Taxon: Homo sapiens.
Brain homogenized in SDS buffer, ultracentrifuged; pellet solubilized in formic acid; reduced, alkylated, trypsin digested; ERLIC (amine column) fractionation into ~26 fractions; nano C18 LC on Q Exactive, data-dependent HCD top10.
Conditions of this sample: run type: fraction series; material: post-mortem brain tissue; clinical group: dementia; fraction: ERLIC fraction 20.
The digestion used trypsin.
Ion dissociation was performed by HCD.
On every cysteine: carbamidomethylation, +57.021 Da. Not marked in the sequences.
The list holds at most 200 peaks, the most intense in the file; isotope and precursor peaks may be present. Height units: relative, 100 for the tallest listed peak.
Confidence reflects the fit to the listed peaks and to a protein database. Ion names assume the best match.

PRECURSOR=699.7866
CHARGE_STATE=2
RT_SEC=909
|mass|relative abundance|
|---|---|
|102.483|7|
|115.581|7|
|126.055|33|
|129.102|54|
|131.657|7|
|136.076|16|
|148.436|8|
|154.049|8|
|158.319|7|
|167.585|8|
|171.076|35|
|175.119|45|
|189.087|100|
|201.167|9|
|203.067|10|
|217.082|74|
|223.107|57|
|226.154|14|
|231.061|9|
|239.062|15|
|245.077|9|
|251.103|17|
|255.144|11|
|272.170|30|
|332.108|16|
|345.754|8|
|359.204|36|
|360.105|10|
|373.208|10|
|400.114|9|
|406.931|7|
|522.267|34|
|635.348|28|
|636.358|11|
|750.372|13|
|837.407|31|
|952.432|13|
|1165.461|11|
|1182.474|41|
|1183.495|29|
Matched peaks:
| m/z | ion |
|---|---|
| 175.119 | y1 |
| 272.170 | y2 |
| 359.204 | y3 |
| 522.267 | y4 |
| 635.348 | y5 |
| 750.372 | y6 |
| 837.407 | y7 |
| 952.432 | y8 |
| 1182.474 | y10 |
| 217.082 | b2 |
| 332.108 | b3 |
| 255.144 | y2-NH3 |
| 1165.461 | y10-NH3 |
| 189.087 | a2 |
| 203.067 | internal DS |
| 223.107 | internal YS-CO |
| 231.061 | internal DD |
| 245.077 | internal ED |
| 251.103 | internal YS |
| 360.105 | internal EDD |
| 136.076 | immonium Y |
Leading candidate: SEDDDSDLYSPR (confidence 99%)
Elemental formula: C56H83N15O27
Calculated mass: 1397.5583 Da
Error: +0.3 ppm
Share of listed intensity explained: 68%
Protein match: Sorbin and SH3 domain-containing protein 1 (SORBS1, Q9BX66)
Protein's organism: Homo sapiens
Observed mass: 1397.559 Da
Order taken from the database: S1-E2